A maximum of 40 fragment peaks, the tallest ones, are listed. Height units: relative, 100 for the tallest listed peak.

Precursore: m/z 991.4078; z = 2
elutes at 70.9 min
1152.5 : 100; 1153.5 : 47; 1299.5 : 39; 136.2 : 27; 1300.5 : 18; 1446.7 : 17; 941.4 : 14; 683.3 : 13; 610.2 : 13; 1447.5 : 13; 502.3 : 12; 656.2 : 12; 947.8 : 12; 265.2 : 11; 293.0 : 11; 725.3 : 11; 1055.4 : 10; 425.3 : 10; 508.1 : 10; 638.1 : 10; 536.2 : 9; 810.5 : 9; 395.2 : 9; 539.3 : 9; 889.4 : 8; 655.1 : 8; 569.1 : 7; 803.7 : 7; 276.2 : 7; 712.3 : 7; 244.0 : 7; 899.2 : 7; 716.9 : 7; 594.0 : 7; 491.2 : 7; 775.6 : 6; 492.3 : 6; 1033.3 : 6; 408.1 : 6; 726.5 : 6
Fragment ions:
- y3, 425.3
- y4, 539.3
- y5, 610.2
- y6, 725.3
- y8, 941.4
- y9, 1055.4
- y10, 1152.5
- y11, 1299.5
- y12, 1446.7
- b2, 293.0
- b3, 408.1
- b5, 536.2
- b6, 683.3
- y2-H2O, 244.0
- b2-NH3, 276.2
- a2, 265.2
- a5, 508.1
- y10 iso1, 1153.5
- y11 iso1, 1300.5
- y12 iso1, 1447.5
Peptide call: YEDGAFFPNSEDANYDK
Assignment confidence: 99%
Alternative assignments: none close
Modified residues: none
Elemental formula: C88H116N20O33
Precursor error: -0.2 ppm
Intensity explained: 67%
Cleavages seen: 11 of 16
Source protein: Protein deacetylase HDAC6 (hdac6, F8W4B7)
Location: 637-653
Organism: Danio rerio
Measured neutral mass: 1980.801 Da
Order not fixed by the main ion series: Y1-E2, G4-A5, S10-E11, Y15-K17

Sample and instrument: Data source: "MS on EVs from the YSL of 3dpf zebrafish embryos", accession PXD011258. Origin (species): Danio rerio. The sample: material: extracellular vesicles. Proteins were subjected to digestion with trypsin. Fragmentation by HCD; spectra measured on LTQ Orbitrap. Fragment m/z values are accurate only to about 0.5.